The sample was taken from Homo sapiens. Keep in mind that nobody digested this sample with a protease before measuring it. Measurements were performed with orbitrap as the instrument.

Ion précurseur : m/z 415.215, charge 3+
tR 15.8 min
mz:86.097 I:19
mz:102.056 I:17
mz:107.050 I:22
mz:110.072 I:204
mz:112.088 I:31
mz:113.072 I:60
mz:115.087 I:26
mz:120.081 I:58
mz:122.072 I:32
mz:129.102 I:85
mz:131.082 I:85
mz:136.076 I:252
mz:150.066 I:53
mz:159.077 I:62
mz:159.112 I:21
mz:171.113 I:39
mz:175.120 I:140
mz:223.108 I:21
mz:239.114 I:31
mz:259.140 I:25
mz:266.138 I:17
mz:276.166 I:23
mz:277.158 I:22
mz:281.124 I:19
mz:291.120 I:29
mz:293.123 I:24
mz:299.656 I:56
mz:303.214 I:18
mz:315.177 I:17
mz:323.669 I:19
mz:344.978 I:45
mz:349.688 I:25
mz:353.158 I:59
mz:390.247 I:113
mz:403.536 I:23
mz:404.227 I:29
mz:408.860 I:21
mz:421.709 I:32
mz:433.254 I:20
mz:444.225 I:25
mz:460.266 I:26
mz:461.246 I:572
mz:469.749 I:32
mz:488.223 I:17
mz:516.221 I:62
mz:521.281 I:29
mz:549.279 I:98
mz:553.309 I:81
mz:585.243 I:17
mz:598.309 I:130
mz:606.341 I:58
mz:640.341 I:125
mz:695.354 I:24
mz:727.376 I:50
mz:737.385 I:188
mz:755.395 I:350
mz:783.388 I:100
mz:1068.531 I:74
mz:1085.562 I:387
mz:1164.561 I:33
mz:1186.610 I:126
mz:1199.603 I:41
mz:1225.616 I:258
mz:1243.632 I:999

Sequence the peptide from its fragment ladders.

In neutral form, the 3+ precursor at m/z 415.215 has a mass of 1242.623 Da.

y ladder as read from the C-terminus, with water plus a proton (19.018) as the base:
y1 175.120: +156.102 = R
y2 276.166: +101.046 = T
y3 404.227: +128.061 = Q
y4 461.246: +57.019 = G
y5 598.309: +137.063 = H
y6 695.354: +97.045 = P
y ion 1085.562: +390.208 = unidentified residues
y ion 1186.610: +101.048 = T
Interval from the last y ion to the full peptide (MH+): 57.02 = G

b series, N-terminal residue first, counted from a proton (1.007):
b2 159.077: +158.070 = a mass that would fit A + S, or G + T
b ion 549.279: +390.202 = unidentified residues
b ion 783.388: +234.109 = a mass that would fit A + Y, or F + S, or H + P

Together the steps give GT[390.202 Da]PHGQTR, with each open stretch written as its mass.

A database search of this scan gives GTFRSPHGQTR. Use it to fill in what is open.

390.202 = FRS (calculated 390.202)
The peptide's calculated mass is 1242.622 Da.

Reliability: 99%
Marked peaks:
  1243.632 precursor
  461.246 y4
  1085.562 y9
  755.395 a7
  110.072 imm H
  175.120 y1
  598.309 y5
  1186.610 y10
  783.388 b7
  549.279 b5
  131.082 a2
  1068.531 y9-NH3
  159.077 b2
  120.081 imm F
  299.656 y5++
  469.749 y8++
  112.088 imm R-NH3
  521.281 a5
  404.227 y3
  444.225 y4-NH3
  259.140 y2-NH3
  695.354 y6
  276.166 y2
  323.669 b6++
  266.138 b5-H2O++